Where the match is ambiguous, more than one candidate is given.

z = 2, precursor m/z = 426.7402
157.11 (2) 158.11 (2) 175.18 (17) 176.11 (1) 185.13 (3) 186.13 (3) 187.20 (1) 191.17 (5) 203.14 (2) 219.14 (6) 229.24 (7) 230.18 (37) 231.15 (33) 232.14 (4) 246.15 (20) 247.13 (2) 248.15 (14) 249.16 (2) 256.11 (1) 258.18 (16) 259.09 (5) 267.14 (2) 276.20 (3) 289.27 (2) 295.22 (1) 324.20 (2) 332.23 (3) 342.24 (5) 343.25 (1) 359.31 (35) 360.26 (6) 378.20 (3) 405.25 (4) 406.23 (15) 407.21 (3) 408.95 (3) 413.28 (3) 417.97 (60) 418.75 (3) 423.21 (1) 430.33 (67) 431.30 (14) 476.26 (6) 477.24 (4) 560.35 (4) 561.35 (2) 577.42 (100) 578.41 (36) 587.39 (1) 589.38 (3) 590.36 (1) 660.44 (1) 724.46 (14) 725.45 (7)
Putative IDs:
* QFFALAR [very high]
Formula: C41H61N11O9; Calculated monoisotopic mass: 851.4654 Da; Explained intensity: 78%; Cleavages seen: 6 of 6; Observed mass: 851.466 Da
Interpreted peaks: 158.11 y1-NH3, 175.18 y1, 229.24 y2-NH3, 246.15 y2, 248.15 a2, 258.18 b2-H2O, 276.20 b2, 289.27 y5 2+, 342.24 y3-NH3, 359.31 y3, 360.26 y3 isotope, 405.25 b3-H2O, 406.23 b3-NH3, 407.21 b3-NH3 isotope, 413.28 y4-NH3, 417.97 p-H2O 2+, 430.33 y4, 431.30 y4 isotope, 476.26 b4-H2O, 560.35 y5-NH3, 561.35 y5-NH3 isotope, 577.42 y5, 578.41 y5 isotope, 589.38 b5-H2O, 660.44 b6-H2O, 724.46 y6, 725.45 y6 isotope

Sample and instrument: Sample conditions: organism: enrichment culture (Acetobacterium wieringae and Comamonas sp.); material: cells; medium: H2/bicarbonate minimal medium; treatment: no isoprene; time: 10 days. Proteolytic enzyme: trypsin. Mass spectrometer Orbitrap Fusion Lumos, fragmentation HCD. Fragment tolerance: 0.5 m/z.